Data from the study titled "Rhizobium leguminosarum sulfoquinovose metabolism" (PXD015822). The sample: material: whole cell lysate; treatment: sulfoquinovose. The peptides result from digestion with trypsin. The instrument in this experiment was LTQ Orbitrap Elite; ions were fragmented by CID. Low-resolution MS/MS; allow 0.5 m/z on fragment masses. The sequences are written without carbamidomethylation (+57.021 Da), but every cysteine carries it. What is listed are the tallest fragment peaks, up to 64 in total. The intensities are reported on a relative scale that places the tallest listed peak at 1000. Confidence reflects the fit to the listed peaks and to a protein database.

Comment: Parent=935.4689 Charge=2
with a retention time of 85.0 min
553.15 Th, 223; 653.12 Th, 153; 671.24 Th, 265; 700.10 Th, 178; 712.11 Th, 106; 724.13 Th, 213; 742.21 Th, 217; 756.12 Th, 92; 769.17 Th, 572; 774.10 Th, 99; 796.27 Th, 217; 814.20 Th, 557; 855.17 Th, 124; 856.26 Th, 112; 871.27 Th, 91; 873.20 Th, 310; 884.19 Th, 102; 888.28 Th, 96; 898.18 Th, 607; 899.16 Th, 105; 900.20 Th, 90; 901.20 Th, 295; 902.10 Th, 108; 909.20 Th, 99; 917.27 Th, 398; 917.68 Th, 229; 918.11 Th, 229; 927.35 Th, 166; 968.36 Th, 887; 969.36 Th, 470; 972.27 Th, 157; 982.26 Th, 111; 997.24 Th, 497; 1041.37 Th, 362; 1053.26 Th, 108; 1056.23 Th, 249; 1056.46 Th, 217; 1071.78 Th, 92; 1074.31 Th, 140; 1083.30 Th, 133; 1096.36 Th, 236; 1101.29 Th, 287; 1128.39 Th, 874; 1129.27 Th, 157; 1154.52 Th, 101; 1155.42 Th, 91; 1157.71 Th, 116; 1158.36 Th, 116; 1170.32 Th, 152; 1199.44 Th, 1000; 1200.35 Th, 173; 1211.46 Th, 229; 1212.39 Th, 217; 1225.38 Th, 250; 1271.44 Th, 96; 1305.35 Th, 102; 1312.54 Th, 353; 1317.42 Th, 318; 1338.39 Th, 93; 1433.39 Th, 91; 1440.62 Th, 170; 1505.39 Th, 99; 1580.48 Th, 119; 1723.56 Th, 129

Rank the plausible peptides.
ASAAEQLASNLNFSTFAK [firm, 99%]

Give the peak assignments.
1199.44	y11
1128.39	y10
814.20	y7
1041.37	y9
1312.54	y12
1317.42	b13
671.24	b7
553.15	y5
1056.46	b11
742.21	b8
796.27	y7-H2O
724.13	b8-H2O
700.10	y6
1200.35	y11 isotope
1440.62	y13
927.35	y8
1129.27	y10 isotope
653.12	b7-H2O
1170.32	b12
1723.56	b17

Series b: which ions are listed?
b7, b8, b11, b12, b13 and b17.

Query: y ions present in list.
y5, y6, y7, y8, y9, y10, y11, y12 and y13.

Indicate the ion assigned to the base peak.
What appears at m/z 1199.44 is y11, namely the last 11 residues (ASNLNFSTFAK), charge 1+.